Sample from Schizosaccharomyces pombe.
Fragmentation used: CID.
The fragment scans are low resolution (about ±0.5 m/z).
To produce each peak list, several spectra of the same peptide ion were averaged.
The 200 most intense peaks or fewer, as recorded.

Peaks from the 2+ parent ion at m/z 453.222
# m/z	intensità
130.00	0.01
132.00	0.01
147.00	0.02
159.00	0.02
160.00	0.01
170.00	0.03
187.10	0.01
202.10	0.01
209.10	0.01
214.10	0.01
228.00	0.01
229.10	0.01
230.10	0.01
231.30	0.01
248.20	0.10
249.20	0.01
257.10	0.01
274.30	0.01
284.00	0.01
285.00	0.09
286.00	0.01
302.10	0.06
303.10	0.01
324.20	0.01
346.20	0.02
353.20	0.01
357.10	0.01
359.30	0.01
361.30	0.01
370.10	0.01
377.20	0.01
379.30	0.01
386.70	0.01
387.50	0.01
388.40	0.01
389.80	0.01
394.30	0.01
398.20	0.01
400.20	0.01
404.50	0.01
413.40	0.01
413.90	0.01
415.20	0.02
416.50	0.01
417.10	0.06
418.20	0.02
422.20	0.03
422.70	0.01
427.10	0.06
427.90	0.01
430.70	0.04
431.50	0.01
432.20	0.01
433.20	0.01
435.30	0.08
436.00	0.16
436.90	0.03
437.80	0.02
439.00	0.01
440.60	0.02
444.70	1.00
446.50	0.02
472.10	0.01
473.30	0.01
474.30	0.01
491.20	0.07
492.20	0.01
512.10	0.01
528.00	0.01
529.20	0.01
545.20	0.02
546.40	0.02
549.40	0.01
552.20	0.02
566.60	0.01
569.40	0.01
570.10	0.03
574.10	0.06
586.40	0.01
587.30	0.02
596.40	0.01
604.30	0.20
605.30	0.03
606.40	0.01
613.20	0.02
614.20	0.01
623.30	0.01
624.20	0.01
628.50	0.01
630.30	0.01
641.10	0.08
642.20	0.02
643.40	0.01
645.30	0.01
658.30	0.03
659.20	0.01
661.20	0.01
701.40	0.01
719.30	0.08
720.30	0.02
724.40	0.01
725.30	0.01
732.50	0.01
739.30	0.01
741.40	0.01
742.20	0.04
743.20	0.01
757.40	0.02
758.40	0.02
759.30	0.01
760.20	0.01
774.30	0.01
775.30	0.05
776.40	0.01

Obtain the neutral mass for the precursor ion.
904.429 Da, obtained as 2 × (m/z − 1.00728).

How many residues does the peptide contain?
7 residues long.

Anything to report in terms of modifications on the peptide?
No, none.

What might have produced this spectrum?
WDINETK
Match probability: 98%

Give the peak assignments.
248.20 y2; 285.00 b2-NH3; 302.10 b2; 491.20 y4; 492.20 y4 isotope; 604.30 y5; 605.30 y5 isotope; 658.30 b5; 659.20 b5 isotope; 719.30 y6; 720.30 y6 isotope; 742.20 b6-NH3; 743.20 b6-NH3 isotope

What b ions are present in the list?
b2 and b5.

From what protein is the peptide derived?
Saccharopine dehydrogenase [NAD(+), L-lysine-forming] (lys3, Q09694), residues 226 to 232.